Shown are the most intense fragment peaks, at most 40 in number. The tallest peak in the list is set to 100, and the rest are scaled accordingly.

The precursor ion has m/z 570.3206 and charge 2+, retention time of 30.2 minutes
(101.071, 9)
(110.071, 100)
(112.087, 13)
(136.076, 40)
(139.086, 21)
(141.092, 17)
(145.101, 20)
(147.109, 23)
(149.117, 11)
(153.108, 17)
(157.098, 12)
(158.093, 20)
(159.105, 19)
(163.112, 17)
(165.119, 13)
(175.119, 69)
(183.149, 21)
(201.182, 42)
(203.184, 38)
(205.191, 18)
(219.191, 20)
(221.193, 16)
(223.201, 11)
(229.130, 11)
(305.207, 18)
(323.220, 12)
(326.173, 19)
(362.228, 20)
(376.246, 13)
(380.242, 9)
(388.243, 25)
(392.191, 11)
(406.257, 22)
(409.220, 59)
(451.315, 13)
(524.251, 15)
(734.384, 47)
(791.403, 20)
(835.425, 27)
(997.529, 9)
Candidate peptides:
1. [+304.2054]-TPIDYAR (75%)
2. [+304.2054]-TPLDYAR (20%)
Observed mass: 1138.627 Da
Peaks accounted for (top candidate):
- 175.119: y1
- 409.220: y3
- 734.384: y6
- 136.076: imm(Y)
- 406.257: b1
- 158.093: y1-NH3
- 326.173: internal PID
- 524.251: y4
- 112.087: imm(R-NH3)
- 392.191: y3-NH3
- 229.130: y2-NH3

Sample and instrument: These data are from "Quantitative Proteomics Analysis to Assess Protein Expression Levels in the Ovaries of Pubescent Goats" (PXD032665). Sample origin: Capra hircus. The sample: strain: Anhui white goat; material: ovary; itraq mix: prepubertal and pubertal ovaries. Protein digestion was performed with trypsin. Instrument of acquisition: Q Exactive HF.